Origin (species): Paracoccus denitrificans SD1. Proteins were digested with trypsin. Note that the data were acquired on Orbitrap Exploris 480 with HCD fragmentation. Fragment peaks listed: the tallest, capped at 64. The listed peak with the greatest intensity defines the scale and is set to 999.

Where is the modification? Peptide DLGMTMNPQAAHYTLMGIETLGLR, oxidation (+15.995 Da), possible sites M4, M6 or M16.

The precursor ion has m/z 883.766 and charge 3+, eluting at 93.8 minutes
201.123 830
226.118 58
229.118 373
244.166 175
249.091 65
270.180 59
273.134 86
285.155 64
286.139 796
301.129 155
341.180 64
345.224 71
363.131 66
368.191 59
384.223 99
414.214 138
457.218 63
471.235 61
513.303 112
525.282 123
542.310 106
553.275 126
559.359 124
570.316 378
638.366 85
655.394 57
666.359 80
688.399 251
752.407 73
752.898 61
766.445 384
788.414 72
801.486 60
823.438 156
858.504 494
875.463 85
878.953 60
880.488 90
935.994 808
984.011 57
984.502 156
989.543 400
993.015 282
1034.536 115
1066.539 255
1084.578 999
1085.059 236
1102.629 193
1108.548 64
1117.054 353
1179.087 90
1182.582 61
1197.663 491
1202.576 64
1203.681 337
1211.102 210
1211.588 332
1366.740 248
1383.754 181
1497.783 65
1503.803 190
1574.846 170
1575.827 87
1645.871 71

The ion evidence from y19++ at 1066.539 and y20++ at 1117.054 matches a modified M6 and not a modification on M4. For y17++ at 935.994, y9 at 989.543 and y11 at 1203.681, M6 gives a match and placement on M16 gives none. M6 is the modified position, so the peptide reads DLGMTM(ox)NPQAAHYTLMGIETLGLR.

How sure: 99%
Fragment annotation: 201.12: a2; 226.12: internal PQ; 229.12: b2; 249.09: internal TM(ox); 273.13: internal HY-CO; 286.14: b3; 301.13: internal HY; 345.22: y3; 363.13: internal TM(ox)N; 368.19: internal PQAA; 559.36: y5; 688.40: y6; 752.41: y13++; 801.49: y7; 823.44: y15++; 858.50: y8; 878.95: y16-NH3++; 935.99: y17++; 984.01: y18-H2O++; 984.50: y18-NH3++; 989.54: y9; 993.02: y18++; 1034.54: y19-CH4SO++; 1066.54: y19++; 1085.06: y20-CH4SO++; 1102.63: y10; 1108.55: y20-NH3++; 1117.05: y20++; 1179.09: y22-CH4SO++; 1182.58: y21++; 1202.58: y22-NH3++; 1203.68: y11; 1211.10: y22++; 1366.74: y12; 1503.80: y13; 1574.85: y14; 1645.87: y15
Likely interfering peptide: VGINWIFGNPVGPTAPK, 2+, precursor 883.98. Ions: 244.17: y2; 270.18: b3; 384.22: b4; 513.30: y5; 766.45: y8; 880.49: y9; 1084.58: y11; 1197.66: y12; 1497.78: y14